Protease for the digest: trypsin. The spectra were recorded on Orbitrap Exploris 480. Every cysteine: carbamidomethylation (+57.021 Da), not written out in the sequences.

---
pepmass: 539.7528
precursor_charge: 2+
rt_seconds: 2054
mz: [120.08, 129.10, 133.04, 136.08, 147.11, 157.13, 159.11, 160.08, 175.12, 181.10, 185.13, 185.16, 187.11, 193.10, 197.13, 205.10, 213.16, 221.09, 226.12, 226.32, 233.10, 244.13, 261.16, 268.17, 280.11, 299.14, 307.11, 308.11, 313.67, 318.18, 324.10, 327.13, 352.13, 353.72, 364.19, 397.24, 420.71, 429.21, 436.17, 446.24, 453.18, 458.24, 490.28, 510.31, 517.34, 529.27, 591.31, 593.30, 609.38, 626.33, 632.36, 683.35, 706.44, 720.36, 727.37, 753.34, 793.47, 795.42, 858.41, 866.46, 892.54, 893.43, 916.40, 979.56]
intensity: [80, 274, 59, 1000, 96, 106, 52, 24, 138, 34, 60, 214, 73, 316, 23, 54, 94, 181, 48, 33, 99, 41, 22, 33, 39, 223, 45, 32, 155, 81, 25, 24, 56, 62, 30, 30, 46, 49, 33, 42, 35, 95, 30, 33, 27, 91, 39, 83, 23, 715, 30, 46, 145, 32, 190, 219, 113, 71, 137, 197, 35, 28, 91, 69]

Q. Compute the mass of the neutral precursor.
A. Multiplying (m/z − 1.00728) by 2 gives a neutral mass of 1077.491 Da.

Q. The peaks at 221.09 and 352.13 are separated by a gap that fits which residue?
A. Spacing 131.04 -> methionine (M), residue mass 131.04.

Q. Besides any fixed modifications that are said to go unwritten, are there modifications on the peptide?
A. No, none to report.

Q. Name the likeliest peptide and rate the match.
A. GYMTPAGPER (99%)

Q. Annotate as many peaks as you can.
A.
136.08 → imm(Y)
175.12 → y1
193.10 → a2
205.10 → int MT-CO
221.09 → b2
226.12 → int PAG
233.10 → int MT
313.67 → y6²⁺
352.13 → b3
364.19 → y7²⁺
420.71 → y8-H2O²⁺
453.18 → b4
458.24 → y4
529.27 → y5
626.33 → y6
727.37 → y7
858.41 → y8
Likely interfering peptide: YYCFQGNK/2 at m/z 540.23, with y1 147.11, y2 261.16, y3 318.18, b2 327.13, y4 446.24, y5 593.30, y6 753.34, y7 916.40